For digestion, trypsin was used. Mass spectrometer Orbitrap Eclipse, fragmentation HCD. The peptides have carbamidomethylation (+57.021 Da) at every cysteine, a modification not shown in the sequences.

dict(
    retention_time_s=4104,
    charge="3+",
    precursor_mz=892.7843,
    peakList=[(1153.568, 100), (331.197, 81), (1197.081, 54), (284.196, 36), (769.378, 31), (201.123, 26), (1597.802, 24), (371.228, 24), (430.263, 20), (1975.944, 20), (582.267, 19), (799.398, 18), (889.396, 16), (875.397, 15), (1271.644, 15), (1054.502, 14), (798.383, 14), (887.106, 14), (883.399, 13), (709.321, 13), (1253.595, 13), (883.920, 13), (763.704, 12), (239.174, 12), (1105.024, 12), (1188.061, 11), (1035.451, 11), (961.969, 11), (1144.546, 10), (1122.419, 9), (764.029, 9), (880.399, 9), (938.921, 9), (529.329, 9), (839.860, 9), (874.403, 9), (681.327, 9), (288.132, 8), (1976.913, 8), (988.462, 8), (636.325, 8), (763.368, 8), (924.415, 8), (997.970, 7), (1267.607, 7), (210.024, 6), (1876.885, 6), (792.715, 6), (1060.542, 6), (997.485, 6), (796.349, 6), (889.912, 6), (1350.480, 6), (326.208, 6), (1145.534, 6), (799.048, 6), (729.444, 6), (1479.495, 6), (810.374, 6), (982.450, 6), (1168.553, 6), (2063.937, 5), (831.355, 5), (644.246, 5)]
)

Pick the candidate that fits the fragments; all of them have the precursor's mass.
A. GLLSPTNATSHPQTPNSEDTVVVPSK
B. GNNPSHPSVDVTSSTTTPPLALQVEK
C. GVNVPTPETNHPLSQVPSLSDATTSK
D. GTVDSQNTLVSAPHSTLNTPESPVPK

Choice A, GLLSPTNATSHPQTPNSEDTVVVPSK.

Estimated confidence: 0.99
Fragment assignments: 331.197 (y3 +PSK) | 430.263 (y4 +V) | 529.329 (y5 +V) | 729.444 (y7 +TV) | 1060.542 (y10 +SED) | 1271.644 (y12 +PN) | 636.325 (y12++) | 1597.802 (y15 +PQT) | 799.398 (y15++) | 961.969 (y18++ +TSH) | 997.485 (y19++ +A) | 1054.502 (y20++ +N) | 1105.024 (y21++ +T) | 1153.568 (y22++ +P) | 1197.081 (y23++ +S) | 798.383 (y23+++) | 1253.595 (y24++ +L) | 284.196 (b3 +GLL) | 371.228 (b4 +S) | 1975.944 (y19-H2O) | 1976.913 (y19-NH3) | 1144.546 (y22-H2O++) | 1188.061 (y23-H2O++) | 887.106 (precursor-NH3+++) | 201.123 (internal LS) | 644.246 (internal PNSEDT)